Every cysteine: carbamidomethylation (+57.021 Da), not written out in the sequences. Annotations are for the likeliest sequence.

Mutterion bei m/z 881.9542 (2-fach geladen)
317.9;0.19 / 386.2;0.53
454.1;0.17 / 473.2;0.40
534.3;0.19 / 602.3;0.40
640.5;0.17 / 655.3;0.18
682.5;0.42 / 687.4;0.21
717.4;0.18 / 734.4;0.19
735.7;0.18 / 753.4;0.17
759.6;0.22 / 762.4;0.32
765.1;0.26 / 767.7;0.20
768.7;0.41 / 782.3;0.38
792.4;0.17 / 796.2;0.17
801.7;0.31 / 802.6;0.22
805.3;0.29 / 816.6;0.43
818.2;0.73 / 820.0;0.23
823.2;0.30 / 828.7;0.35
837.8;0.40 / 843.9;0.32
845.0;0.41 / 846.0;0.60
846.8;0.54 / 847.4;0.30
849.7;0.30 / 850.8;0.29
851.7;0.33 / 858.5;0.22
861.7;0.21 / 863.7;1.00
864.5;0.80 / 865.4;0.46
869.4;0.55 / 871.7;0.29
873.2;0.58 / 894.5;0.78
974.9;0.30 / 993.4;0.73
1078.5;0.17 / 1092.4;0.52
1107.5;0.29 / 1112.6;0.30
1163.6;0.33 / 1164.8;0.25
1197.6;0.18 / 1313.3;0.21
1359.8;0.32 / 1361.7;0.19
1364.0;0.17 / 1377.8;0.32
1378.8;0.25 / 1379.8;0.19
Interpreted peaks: [(386.2, "y3"), (473.2, "y4"), (602.3, "y5"), (894.5, "y7"), (993.4, "y8"), (1092.4, "y9"), (1163.6, "y10"), (869.4, "b9"), (1377.8, "b13"), (1361.7, "y12-NH3"), (753.4, "b8-NH3"), (873.2, "prec-H2O++"), (1164.8, "y10 M+1"), (1378.8, "b13 M+1")]
Putative peptide: GITINTAVVEYESPNR
Est. probability: 99%
Precursor mass error: +2.3 ppm
Explained intensity: 28%
Cleavages seen: 7 of 15
From protein: Elongation factor Tu (KP509_10G078000, A0A8T2TYX6)
Residues: 129-144
Protein's organism: Ceratopteris richardii

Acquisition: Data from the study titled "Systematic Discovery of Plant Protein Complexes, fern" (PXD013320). Source species: Ceratopteris richardii. The sample: run type: fraction series; material: frond extract; extract: native extract, size exclusion chromatography. Digestion enzyme: trypsin. Instrument = Orbitrap Fusion. Low-resolution MS/MS; allow 0.5 m/z on fragment masses.